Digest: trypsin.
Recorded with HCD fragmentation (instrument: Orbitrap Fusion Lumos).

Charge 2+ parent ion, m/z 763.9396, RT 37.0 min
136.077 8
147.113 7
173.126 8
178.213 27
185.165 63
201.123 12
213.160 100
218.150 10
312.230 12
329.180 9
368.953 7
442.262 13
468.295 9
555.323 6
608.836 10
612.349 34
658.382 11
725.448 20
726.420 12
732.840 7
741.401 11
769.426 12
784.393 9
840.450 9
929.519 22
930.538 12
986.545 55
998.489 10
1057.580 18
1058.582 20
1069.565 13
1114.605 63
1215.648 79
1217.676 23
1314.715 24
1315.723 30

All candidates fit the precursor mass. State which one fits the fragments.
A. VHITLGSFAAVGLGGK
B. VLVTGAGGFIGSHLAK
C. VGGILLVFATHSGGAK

The answer is B.

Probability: 99%
Matched peaks: 147.113: y1, 185.165: a2, 201.123: y2-NH3, 213.160: b2, 218.150: y2, 312.230: b3, 329.180: internal VTGA, 468.295: y4, 555.323: y5, 612.349: y6, 929.519: y9, 986.545: y10, 1057.580: y11, 1058.582: y11 isotope, 1114.605: y12, 1215.648: y13, 1314.715: y14, 1315.723: y14 isotope